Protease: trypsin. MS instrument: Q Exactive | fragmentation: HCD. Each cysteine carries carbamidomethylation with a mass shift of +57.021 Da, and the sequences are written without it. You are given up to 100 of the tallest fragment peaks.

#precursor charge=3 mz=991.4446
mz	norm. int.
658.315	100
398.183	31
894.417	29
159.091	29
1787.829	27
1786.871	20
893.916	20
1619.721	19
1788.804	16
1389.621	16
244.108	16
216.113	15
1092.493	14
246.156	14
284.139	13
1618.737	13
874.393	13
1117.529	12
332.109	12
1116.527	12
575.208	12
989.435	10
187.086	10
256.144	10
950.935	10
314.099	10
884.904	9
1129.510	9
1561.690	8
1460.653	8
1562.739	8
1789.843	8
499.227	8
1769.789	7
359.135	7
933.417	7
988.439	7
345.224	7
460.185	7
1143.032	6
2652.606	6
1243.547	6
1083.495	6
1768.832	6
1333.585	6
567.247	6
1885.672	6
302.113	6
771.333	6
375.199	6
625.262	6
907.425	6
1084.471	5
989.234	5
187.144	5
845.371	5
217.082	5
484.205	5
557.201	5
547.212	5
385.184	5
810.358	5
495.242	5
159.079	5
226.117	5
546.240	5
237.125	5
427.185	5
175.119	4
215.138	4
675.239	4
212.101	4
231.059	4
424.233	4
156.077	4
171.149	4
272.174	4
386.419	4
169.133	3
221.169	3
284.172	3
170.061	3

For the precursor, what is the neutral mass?
2971.312 Da, where the mass equals 3 times (m/z − 1.00728).

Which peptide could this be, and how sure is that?
GWDDTITPWNPAGTAGTDKNTDGPEEAR
P(correct): 99%

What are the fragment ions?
{"imm. W": 159.091, "y1": 175.119, "int TI-CO": 187.144, "int NP": 212.101, "int TI": 215.138, "a2": 216.113, "int DT": 217.082, "int PAG": 226.117, "int DD": 231.059, "b2": 244.108, "y2": 246.156, "int PW-CO": 256.144, "int PW": 284.139, "int WD": 302.113, "int DDT-H2O": 314.099, "int DDT": 332.109, "b3": 359.135, "y3": 375.199, "int TPW": 385.184, "int PWN": 398.183, "int PEEA": 427.185, "int TPWN": 499.227, "a5": 547.212, "b5-H2O": 557.201, "b5": 575.208, "y6": 658.315, "b7-H2O": 771.333, "y8": 874.393, "y18-H2O++": 884.904, "y18++": 893.916, "y18++ 13C": 894.417, "y19++": 950.935, "y9": 988.439, "y21-H2O++": 1083.495, "y21++": 1092.493, "y10": 1116.527, "y10 13C": 1117.529, "y22++": 1143.032, "y13": 1389.621, "y14": 1460.653, "y15": 1561.690, "y16": 1618.737, "y18-H2O": 1768.832, "y18-NH3": 1769.789}

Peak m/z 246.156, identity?
Ion y2 is the peak at m/z 246.156: the last 2 residues (AR), charge 1+.

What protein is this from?
Isopenicillin N synthase (MMYC01_200574, A0A175WGJ3), residues 289 to 316.